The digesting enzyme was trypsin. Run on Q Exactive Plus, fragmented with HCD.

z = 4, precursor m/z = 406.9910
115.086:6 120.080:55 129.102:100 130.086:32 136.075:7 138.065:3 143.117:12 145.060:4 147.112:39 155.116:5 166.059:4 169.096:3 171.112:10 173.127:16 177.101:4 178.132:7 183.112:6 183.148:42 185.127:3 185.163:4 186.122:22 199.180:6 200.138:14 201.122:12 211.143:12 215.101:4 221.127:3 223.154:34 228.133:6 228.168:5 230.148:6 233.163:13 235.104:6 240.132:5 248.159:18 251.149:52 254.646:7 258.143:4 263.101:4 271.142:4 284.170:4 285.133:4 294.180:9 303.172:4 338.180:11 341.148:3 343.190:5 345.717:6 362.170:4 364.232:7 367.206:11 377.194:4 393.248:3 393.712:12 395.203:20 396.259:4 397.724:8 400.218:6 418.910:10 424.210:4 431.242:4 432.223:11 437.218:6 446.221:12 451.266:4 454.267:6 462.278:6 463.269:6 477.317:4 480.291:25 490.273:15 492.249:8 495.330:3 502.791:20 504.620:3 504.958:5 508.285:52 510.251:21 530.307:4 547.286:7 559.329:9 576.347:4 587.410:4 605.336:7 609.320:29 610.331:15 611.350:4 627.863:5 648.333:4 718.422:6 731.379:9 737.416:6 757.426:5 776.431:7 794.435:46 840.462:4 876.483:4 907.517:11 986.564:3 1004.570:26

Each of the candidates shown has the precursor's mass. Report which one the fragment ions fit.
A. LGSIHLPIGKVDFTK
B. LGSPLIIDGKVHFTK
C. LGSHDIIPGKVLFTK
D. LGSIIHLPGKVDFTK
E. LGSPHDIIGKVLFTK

A, i.e. LGSIHLPIGKVDFTK.

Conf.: secure
Peak labels: immonium F = 120.080 | y1-H2O = 129.102 | y1-NH3 = 130.086 | a2 = 143.117 | internal GS = 145.060 | y1 = 147.112 | b2 = 171.112 | internal SI-CO = 173.127 | internal SI-H2O = 183.112 | internal LP-CO = 183.148 | internal GK = 186.122 | internal SI = 201.122 | internal LP = 211.143 | internal VD = 215.101 | internal IH-CO = 223.154 | internal KV = 228.168 | a3 = 230.148 | internal DF-CO = 235.104 | b3-H2O = 240.132 | y2 = 248.159 | internal IH = 251.149 | b5++ = 254.646 | b3 = 258.143 | internal DF = 263.101 | internal SIH = 338.180 | internal VDF = 362.170 | internal IHL = 364.232 | internal GSIH = 395.203 | internal PIGK = 396.259 | y7++ = 397.724 | internal GKVD = 400.218 | y11+++ = 418.910 | internal SIHL = 451.266 | y8++ = 454.267 | a5 = 480.291 | b5-H2O = 490.273 | y9++ = 502.791 | y14+++ = 504.620 | y14+++ isotope = 504.958 | b5 = 508.285 | y4 = 510.251 | y10++ = 559.329 | y5 = 609.320 | y11++ = 627.863 | b7 = 718.422 | y6 = 737.416 | y7-H2O = 776.431 | y7 = 794.435 | y8 = 907.517 | y9-H2O = 986.564 | y9 = 1004.570